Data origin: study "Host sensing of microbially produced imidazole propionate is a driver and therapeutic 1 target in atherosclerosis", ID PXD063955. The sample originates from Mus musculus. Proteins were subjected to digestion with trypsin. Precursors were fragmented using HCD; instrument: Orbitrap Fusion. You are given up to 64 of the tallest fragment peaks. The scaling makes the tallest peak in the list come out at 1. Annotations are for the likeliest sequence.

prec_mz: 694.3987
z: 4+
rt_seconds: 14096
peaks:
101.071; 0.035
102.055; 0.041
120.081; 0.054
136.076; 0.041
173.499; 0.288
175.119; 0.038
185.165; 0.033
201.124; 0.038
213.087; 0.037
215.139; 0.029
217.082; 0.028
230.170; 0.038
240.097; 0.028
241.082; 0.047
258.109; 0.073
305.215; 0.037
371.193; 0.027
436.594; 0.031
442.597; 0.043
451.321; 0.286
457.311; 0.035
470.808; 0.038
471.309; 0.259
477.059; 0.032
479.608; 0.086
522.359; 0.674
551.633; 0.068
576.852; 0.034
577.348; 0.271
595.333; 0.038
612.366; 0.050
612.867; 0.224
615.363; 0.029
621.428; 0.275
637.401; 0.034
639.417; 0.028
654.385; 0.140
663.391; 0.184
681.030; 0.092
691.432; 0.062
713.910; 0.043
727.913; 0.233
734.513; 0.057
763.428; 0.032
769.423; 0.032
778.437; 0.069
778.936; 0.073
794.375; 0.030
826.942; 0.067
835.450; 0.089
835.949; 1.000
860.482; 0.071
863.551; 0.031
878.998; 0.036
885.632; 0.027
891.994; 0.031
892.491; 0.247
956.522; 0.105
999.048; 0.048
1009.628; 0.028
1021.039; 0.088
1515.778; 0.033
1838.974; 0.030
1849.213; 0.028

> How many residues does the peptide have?
Number of residues: 17.

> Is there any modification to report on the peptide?
Yes, the peptide bears a TMTpro tag on the N-terminus, a TMTpro tag on K2 and a TMTpro tag on K17.

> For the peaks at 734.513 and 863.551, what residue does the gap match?
The two peaks differ by 129.038; this matches glutamate (E), residue mass 129.043.

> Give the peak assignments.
{"451.321": "y1", "522.359": "y2", "621.428": "y3", "734.513": "y4", "863.551": "y5", "471.309": "b3(2+)", "577.348": "b5(2+)", "612.867": "b6(2+)", "663.391": "b7(2+)", "727.913": "b8(2+)", "778.437": "b9(2+)", "835.949": "b10(2+)", "892.491": "b11(2+)", "956.522": "b12(2+)", "1021.039": "b13(2+)", "654.385": "b7-H2O(2+)", "826.942": "b10-H2O(2+)", "213.087": "internal PD", "217.082": "internal TD", "240.097": "internal QE-H2O", "258.109": "internal QE", "371.193": "internal LQE", "101.071": "imm(Q)", "102.055": "imm(E)", "120.081": "imm(F)", "305.215": "intact tag", "778.936": "b9(2+) M+1"}

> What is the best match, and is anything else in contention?
[TMTpro]-GK[TMTpro]FPDATETDLQELVAK[TMTpro], probability 99%

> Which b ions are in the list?
b3, b5, b6, b7, b8, b9, b10, b11, b12 and b13.

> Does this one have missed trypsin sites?
The enzyme failed to cut after K2, giving a count of 1.